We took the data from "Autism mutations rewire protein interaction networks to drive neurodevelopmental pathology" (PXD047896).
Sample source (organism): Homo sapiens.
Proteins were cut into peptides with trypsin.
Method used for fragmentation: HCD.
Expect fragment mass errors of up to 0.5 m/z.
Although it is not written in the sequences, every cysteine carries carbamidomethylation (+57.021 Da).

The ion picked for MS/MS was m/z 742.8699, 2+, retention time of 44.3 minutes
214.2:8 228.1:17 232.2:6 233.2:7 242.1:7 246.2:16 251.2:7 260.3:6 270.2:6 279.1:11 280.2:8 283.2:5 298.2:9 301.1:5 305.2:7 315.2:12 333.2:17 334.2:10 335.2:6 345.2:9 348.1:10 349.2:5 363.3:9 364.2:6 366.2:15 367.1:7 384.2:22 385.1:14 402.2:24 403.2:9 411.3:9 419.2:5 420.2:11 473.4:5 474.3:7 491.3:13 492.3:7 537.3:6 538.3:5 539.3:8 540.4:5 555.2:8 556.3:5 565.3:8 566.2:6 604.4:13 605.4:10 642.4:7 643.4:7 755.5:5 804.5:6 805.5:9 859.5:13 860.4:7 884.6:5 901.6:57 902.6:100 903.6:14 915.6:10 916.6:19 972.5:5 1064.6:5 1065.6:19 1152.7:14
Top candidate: GSTSSIIQQYSGTR, 90%
Calculated monoisotopic mass: 1483.7267 Da
Mass error: -1.0 ppm
Cleavages seen: 4 of 13
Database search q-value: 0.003
Source protein: Spermatogenesis-associated protein 31H1 (SPATA31H1, Q68DN1)
Neutral mass: 1483.725 Da
Fragment assignments: b3-18 (228.1), b3 (246.2), a4 (305.2), b4-18 (315.2), b4 or y3 (333.2), b5-18 (402.2), b5-18 iso1 (403.2), y7-18^2+ (411.3), b5 or y4 (420.2), y5-18 (565.3), b9-18 (884.6), b9 (902.6), b9 iso1 (903.6), y9 (1065.6), y10 (1152.7)